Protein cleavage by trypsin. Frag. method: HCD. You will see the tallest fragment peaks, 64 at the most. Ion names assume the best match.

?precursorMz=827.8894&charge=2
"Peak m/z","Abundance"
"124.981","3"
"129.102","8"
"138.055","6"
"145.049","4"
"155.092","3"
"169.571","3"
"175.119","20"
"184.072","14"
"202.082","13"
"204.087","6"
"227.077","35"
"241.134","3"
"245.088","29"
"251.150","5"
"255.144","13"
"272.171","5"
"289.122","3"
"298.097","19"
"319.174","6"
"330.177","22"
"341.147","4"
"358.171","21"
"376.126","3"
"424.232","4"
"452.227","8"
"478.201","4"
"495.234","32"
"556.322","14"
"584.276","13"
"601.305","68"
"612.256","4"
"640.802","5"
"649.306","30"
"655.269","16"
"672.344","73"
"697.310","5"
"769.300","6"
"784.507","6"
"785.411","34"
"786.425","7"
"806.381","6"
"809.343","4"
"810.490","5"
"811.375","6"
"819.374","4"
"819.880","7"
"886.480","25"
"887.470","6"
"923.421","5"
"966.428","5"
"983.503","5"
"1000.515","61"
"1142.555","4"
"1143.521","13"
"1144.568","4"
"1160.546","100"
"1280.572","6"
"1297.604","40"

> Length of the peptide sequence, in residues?
15 residues in total.

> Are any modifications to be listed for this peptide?
Reportable modification: yes; carbamylation on the N-terminus and carbamidomethylation on C5.

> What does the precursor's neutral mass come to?
1653.764 Da = 2 × (m/z − 1.00728).

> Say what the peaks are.
175.119 [y1 +R], 319.174 [y3 +GS], 601.305 [y6 +PNA], 672.344 [y7 +A], 785.411 [y8 +I], 886.480 [y9 +T], 1000.515 [y10 +N], 1160.546 [y11 +C[Carbamidomethyl]], 1297.604 [y12 +H], 649.306 [y12^2+], 245.088 [b2 +[Carbamyl]-SN], 358.171 [b3 +I], 495.234 [b4 +H], 655.269 [b5 +C[Carbamidomethyl]], 769.300 [b6 +N], 697.310 [b13^2+], 584.276 [y6-17], 983.503 [y10-17], 1142.555 [y11-18], 1143.521 [y11-17], 1280.572 [y12-17], 640.802 [y12-17^2+], 227.077 [b2-18], 341.147 [b3-17], 478.201 [b4-17], 966.428 [b8-17], 330.177 [a3], 819.374 [p-17^2+], 251.150 [int IH], 298.097 [int HC[Carbamidomethyl]], 376.126 [int C[Carbamidomethyl]NT], 819.880 [p-17^2+ isotope]

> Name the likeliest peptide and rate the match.
1. [Carbamyl]-SNIHC[Carbamidomethyl]NTIAPNAGSR (secure, 99%)

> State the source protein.
Peroxisomal multifunctional enzyme type 2 (HSD17B4, P51659), residues 185 to 199.